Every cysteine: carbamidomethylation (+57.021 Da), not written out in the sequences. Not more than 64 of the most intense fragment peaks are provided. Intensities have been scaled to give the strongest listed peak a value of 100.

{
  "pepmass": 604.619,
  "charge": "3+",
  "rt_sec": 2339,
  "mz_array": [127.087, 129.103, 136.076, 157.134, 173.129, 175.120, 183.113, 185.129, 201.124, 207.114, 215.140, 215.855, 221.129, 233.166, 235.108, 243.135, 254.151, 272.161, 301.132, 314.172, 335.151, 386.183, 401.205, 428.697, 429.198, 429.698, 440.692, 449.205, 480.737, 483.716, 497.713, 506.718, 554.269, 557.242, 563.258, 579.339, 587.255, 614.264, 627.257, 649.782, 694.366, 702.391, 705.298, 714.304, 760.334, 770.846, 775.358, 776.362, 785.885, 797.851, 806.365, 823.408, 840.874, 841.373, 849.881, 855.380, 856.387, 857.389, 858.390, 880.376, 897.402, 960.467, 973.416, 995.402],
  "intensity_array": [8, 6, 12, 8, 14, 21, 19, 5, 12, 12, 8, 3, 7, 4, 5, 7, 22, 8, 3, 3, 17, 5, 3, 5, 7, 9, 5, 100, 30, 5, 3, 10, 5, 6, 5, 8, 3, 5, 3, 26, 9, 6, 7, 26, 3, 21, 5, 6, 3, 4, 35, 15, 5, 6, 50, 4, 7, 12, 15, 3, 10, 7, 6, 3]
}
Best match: ISALEANTN(deam)NRYECR
Probability correct: 99%
Modified residues: deamidation on N9
Chemical formula: C73H118N24O28S
Theoretical neutral mass: 1810.8268 Da
Explained intensity: 69%
Bonds covered: 12 of 14
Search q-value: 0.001
From protein: Phosphoribosylformylglycinamidine synthase subunit PurQ (purQ, A6VIG8)
Location: 121-135
Precursor neutral mass: 1810.835 Da
Order not shown by the fragments: N10-R11, Y12-E13
Peak assignments: 136.076 [Imm-Y], 157.134 [internal AL-CO], 173.129 [a2], 175.120 [y1], 183.113 [b2-H2O], 185.129 [internal AL], 201.124 [b2], 215.140 [internal LE-CO], 243.135 [internal LE], 254.151 [b3-H2O], 272.161 [b3], 314.172 [internal ALE], 335.151 [y2], 401.205 [internal SALE], 440.692 [y6-NH3²⁺], 449.205 [y6²⁺], 497.713 [y7-H2O²⁺], 506.718 [y7²⁺], 557.242 [y8²⁺], 563.258 [internal NRYE], 614.264 [y9²⁺], 627.257 [y4], 649.782 [y10²⁺], 705.298 [y11-H2O²⁺], 714.304 [y11²⁺], 770.846 [y12²⁺], 797.851 [y13-NH3²⁺], 806.365 [y13²⁺], 840.874 [y14-H2O²⁺], 841.373 [y14-NH3²⁺], 849.881 [y14²⁺], 880.376 [y6-NH3], 897.402 [y6], 995.402 [y7-NH3]

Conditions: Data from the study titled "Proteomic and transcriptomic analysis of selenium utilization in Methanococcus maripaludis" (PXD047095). The sample was sourced from Methanococcus maripaludis. Digestion enzyme: trypsin. Instrument: Q Exactive, HCD.